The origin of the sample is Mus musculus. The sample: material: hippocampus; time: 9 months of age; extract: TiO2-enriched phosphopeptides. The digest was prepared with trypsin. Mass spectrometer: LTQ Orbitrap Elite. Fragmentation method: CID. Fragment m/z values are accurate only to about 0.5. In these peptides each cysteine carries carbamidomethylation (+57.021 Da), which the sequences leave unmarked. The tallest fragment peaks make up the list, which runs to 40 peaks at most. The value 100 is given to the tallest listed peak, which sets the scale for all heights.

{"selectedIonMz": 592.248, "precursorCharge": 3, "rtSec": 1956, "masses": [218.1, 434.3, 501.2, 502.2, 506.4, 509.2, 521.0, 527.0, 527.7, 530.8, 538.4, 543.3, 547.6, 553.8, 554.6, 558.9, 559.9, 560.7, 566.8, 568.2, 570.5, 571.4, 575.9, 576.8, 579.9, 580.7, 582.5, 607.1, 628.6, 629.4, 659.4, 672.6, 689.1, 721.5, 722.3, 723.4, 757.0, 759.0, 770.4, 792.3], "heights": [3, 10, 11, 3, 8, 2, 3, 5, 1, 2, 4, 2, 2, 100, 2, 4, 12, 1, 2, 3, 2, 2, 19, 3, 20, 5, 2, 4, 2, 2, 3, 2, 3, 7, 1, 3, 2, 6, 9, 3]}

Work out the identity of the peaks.
218.1  y2 +AK
501.2  y5 +PGE
434.3  y8^2 +AKS(ph)
575.9  y11^2 +PGE
659.4  y12^2 +S(ph)
723.4  y13^2 +K
759.0  y14^2 +A
553.8  b10^2
570.5  y6-H3PO4
607.1  b5-H2O
770.4  b14-H2O^2
559.9  prec-H3PO4^3
502.2  y5+i

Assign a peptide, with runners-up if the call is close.
EEAKS(ph)PGEAKS(ph)PGEAK
Confidence in the match: near certain

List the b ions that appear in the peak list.
b10.